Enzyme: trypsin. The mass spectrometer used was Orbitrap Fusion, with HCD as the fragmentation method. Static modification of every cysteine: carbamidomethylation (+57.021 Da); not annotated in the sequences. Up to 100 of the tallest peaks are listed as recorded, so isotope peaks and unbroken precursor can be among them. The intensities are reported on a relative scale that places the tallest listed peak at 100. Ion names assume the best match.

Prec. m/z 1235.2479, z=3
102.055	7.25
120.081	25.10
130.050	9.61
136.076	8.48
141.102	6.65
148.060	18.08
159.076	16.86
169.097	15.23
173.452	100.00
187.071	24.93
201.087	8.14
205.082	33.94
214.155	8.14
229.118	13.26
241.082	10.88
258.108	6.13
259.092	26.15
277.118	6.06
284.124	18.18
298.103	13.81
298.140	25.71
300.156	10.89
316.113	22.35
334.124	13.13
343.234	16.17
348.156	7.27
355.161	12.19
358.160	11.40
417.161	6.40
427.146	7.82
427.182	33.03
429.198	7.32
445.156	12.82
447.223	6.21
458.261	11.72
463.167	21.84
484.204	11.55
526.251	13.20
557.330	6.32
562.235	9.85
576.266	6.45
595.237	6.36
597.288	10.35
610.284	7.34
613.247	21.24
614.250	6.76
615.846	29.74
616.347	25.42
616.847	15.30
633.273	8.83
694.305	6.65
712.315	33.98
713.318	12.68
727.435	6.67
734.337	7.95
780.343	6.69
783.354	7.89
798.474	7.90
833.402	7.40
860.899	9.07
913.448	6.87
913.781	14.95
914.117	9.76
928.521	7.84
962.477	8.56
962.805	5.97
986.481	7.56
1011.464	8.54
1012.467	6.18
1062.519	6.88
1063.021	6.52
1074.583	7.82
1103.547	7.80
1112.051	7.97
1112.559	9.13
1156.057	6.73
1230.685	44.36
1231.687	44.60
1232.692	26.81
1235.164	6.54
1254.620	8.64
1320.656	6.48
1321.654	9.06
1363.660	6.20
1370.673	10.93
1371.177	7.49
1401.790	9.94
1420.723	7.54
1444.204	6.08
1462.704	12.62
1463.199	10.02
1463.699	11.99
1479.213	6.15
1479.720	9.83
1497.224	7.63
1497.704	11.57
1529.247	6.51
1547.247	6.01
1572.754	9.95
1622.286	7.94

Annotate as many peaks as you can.
148.060 y1, 205.082 y2, 334.124 y3, 463.167 y4, 562.235 y5, 633.273 y6, 780.343 y7, 187.071 b2, 284.124 b3, 355.161 b4, 484.204 b5, 613.247 b6, 712.315 b7, 783.354 b8, 1011.464 b10, 1254.620 b23(2+), 1462.704 b27(2+), 130.050 y1-18, 316.113 y3-18, 445.156 y4-18, 595.237 b6-18, 694.305 b7-18, 159.076 a2, 298.140 internal-PAE, 300.156 internal-EVA, 348.156 internal-AEF, 358.160 internal-EEV, 417.161 internal-SEAE, 427.182 internal-PAEE, 429.198 internal-AEEV, 447.223 internal-EFAV, 526.251 internal-PAEEV, 597.288 internal-PAEEVA, 102.055 Imm-E, 120.081 Imm-F, 614.250 b6+i, 713.318 b7+i, 1012.467 b10+i, 1463.199 b27(2+)+i, 1463.699 b27(2+)+2i

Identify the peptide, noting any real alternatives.
1. DAPAEEVADINEDEKKELIAEVVSEAEFAVEEGE, probability 99%

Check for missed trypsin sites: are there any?
Yes, 2: after K15 and K16.

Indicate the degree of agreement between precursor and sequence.
The error is +1.6 ppm, given a calculated m/z of 1235.2459.

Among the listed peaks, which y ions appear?
y1, y2, y3, y4, y5, y6 and y7.

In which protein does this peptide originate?
Small ribosomal subunit protein uS2 (rpsB, A0AA86AL40, Sulfurospirillum multivorans), residues 229 to 262.